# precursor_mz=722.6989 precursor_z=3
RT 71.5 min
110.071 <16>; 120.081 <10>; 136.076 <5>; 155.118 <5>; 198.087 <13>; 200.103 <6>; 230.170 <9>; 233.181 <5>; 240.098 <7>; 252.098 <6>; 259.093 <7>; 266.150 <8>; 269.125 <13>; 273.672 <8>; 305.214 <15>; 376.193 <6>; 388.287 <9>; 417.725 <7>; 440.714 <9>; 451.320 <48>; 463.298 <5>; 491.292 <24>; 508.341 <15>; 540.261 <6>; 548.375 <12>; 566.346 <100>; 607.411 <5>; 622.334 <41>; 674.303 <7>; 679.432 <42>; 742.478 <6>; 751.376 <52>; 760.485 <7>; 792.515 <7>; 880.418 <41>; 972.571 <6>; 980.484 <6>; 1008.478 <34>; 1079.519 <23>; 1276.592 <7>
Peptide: (tmtpro)-WMEEQAQS(ph)LIDK(tmtpro) (confidence 0.99)
Formula: C80[13C]14H151N18[15N]4O31PS
Calculated monoisotopic mass: 2165.0725 Da
Explained intensity: 70%
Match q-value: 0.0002
From protein: U1 small nuclear ribonucleoprotein C (SNRPC, P09234)
Protein positions: 41-52
Observed mass: 2165.075 Da
Order taken from the database: Q7-S8
Peak assignments: 451.32 is y1 | 566.35 is y2 | 679.43 is y3 | 792.52 is y4 | 491.29 is b1 | 622.33 is b2 | 751.38 is b3 | 880.42 is b4 | 1008.48 is b5 | 1079.52 is b6 | 1276.59 is b8-H3PO4 | 463.30 is a1 | 980.48 is a5 | 200.10 is int. QA | 259.09 is int. EE | 305.21 is whole tag

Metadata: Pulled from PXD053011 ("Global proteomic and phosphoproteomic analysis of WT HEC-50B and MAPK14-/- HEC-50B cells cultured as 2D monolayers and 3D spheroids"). Sample species: Homo sapiens. Sample details: strain: HEC-50B; material: cells; time: 12 days culture; extract: phosphopeptides (Fe-NTA enrichment); mixed conditions: wild type and MAPK14 knockout, 2D monolayer and 3D spheroid; fraction: 4. Proteolytic enzyme: trypsin. Mass spectrometer: Orbitrap Exploris 480. Fragmentation method: HCD.